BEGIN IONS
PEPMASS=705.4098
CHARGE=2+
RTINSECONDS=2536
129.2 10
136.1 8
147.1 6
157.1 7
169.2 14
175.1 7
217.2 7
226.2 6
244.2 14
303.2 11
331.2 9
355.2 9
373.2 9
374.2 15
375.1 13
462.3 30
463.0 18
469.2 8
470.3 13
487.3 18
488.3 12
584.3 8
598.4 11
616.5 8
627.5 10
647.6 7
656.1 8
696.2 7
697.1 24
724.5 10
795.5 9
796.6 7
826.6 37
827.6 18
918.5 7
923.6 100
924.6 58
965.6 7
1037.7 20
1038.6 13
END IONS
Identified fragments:
147.1 → y1 +K
303.2 → y2 +R
616.5 → y5 +TVI
826.6 → y7 +PL
923.6 → y8 +P
462.3 → y8++
1037.7 → y9 +N
627.5 → y11++ +SE
656.1 → y12++ +G
157.1 → b2 +VG
244.2 → b3 +S
373.2 → b4 +E
487.3 → b5 +N
584.3 → b6 +P
598.4 → y5-H2O
226.2 → b3-H2O
355.2 → b4-H2O
469.2 → b5-H2O
470.3 → b5-NH3
129.2 → a2 or y1-H2O
827.6 → y7 M+1
924.6 → y8 M+1
1038.6 → y9 M+1
Peptide: VGSENPPLTVIRK - 99%
Molecular formula: C62H108N18O19 | Calculated monoisotopic mass: 1408.8038 Da | Matched intensity: 71% | Bond coverage: 9 of 12 | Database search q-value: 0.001 | Source protein: Ras GTPase-activating-like protein IQGAP2 (IQGAP2, Q13576) | Location: 774-786 | Observed mass: 1408.805 Da | Specificity: one end was not made by the enzyme | Residues the ladder does not order: P7-L8, T9-I11

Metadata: organism=Homo sapiens. Sample details: strain: HEK; material: cell lysate; extract: GFP-Trap immunoprecipitation, on-bead trypsin/LysC digest; time: 2 days after transfection. Proteins were subjected to digestion with trypsin. Spectra were recorded on Orbitrap Fusion using HCD fragmentation. Fragment masses are of low resolution, good to about 0.5 m/z.